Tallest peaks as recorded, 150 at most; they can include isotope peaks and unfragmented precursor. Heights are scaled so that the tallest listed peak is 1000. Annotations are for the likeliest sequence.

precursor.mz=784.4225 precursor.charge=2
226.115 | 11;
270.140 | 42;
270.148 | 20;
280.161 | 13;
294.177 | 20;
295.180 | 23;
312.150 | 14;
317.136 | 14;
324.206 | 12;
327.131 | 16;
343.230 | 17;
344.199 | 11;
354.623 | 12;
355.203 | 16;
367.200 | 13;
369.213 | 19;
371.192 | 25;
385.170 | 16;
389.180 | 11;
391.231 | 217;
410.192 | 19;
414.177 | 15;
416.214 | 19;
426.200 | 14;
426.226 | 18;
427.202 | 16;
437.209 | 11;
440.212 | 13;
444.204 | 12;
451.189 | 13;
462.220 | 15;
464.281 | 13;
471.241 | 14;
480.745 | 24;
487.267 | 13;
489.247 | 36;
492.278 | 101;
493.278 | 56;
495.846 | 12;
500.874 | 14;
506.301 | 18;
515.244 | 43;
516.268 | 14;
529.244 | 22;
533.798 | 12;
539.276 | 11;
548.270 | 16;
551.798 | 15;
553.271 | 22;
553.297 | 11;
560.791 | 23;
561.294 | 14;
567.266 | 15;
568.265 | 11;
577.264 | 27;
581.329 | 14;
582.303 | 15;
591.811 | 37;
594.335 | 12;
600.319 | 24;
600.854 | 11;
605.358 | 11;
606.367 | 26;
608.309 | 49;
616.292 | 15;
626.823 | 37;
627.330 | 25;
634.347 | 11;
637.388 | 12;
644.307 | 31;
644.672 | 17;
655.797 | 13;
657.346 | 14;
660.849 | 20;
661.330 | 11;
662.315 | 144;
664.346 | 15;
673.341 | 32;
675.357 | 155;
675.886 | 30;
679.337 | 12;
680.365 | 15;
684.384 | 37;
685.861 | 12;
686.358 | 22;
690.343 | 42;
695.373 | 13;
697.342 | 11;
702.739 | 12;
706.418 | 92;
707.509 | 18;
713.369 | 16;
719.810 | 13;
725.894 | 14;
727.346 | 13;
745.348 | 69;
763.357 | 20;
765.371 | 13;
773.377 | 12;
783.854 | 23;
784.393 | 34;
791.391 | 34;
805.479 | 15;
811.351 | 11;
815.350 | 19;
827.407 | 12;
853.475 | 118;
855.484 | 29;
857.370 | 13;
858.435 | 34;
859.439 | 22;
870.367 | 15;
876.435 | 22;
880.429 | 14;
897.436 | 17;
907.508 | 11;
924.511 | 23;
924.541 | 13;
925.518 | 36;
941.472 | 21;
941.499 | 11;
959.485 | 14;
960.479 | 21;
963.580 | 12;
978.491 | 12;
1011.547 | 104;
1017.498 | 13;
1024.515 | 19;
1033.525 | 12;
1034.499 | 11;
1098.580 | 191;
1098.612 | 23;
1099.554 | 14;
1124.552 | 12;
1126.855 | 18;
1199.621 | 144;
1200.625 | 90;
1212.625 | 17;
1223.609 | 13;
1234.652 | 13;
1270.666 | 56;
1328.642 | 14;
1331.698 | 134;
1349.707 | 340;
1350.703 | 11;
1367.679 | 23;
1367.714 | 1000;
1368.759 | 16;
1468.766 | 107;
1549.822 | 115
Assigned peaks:
- b3-H2O, 280.161
- y2, 294.177
- b4, 369.213
- int(TPAT), 371.192
- y3, 391.231
- int(PATSS), 444.204
- y4, 492.278
- y4 isotope, 493.278
- int(PATSSA), 515.244
- b6-H2O, 539.276
- y11-NH3++, 591.811
- y11++, 600.319
- y5, 605.358
- y12-H2O++, 626.823
- y12-H2O++ isotope, 627.330
- y13-H2O++, 675.357
- b8-H2O, 697.342
- y6, 706.418
- y14-H2O++, 725.894
- y7, 853.475
- y8, 924.511
- y9, 1011.547
- y10, 1098.580
- y11, 1199.621
- y11 isotope, 1200.625
- y12, 1270.666
- y13-H2O, 1349.707
- y13-H2O isotope, 1350.703
- y13, 1367.714
- y14, 1468.766
Top hit: VTPATSSAFTLTPFK, near certain, 99%
Modified residues: none; Chemical formula: C73H114N16O22; Mass error: +0.7 ppm; Explained intensity: 55%; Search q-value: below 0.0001

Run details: Proteins were cut into peptides with trypsin. Spectra were acquired on timsTOF Pro.